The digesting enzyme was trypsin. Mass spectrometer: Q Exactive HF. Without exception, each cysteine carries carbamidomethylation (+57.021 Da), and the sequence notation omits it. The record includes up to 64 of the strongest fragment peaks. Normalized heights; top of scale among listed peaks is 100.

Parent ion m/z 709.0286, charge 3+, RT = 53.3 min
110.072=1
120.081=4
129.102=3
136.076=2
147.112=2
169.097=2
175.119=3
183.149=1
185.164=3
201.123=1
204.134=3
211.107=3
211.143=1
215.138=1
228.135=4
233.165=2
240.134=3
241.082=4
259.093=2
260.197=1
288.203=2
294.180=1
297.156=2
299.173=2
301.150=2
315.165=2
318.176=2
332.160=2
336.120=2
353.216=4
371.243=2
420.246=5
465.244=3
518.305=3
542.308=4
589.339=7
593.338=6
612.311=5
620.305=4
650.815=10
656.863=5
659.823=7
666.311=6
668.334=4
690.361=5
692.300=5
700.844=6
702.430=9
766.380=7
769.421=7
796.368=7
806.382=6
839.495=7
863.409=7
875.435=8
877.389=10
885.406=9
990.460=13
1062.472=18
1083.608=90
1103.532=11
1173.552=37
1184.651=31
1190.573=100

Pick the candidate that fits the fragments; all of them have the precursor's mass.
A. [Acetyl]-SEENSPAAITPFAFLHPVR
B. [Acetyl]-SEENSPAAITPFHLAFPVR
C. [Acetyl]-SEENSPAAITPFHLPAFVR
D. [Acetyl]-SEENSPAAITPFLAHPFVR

Final answer: B, [Acetyl]-SEENSPAAITPFHLAFPVR. Matched b and y ion counts: 8 for A, 11 for B, 9 for C and 8 for D.

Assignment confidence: high
Fragment assignments:
m/z 110.07: imm H
m/z 120.08: imm F
m/z 175.12: y1
m/z 240.13: internal PAA
m/z 241.08: b2-H2O
m/z 259.09: b2
m/z 353.22: internal PAAI
m/z 371.24: y3
m/z 420.25: y7(2+)
m/z 518.31: y4
m/z 542.31: y9(2+)
m/z 589.34: y5
m/z 702.43: y6
m/z 839.50: y7
m/z 1083.61: y9
m/z 1184.65: y10